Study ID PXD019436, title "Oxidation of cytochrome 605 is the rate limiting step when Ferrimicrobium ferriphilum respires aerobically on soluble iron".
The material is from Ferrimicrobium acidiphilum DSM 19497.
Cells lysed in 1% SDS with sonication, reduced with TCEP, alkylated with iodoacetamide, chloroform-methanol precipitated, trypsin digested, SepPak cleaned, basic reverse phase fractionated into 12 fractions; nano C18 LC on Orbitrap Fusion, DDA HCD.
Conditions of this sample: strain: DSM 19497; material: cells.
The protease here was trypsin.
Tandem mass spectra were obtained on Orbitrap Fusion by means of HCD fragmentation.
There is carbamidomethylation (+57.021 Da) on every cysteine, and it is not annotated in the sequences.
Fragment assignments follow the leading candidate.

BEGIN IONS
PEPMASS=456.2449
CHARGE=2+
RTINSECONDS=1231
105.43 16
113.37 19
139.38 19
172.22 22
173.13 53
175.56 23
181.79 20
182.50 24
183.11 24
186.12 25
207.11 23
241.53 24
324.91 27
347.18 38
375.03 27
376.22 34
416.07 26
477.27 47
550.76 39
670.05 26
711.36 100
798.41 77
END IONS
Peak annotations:
173.13  a(2)
183.11  b(2)-H2O
186.12  y(2)-H2O
347.18  y(7)-H2O²⁺
376.22  y(4)
477.27  y(5)
711.36  y(7)
798.41  y(8)
Proposed sequence: LSSFTTAGK
Match probability: 0.99
Modified residues: none
Molecular formula: C40H66N10O14
Monoisotopic mass: 910.4760 Da
Precursor mass error: -0.8 ppm
Explained intensity: 54%
Bond coverage: 4 of 8
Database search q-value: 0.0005
Protein: Bacterial extracellular solute-binding protein (FEAC_09250, A0A0D8FVB3)
Organism: Ferrimicrobium acidiphilum
Residues the ladder does not order: S3-F4, T6-K9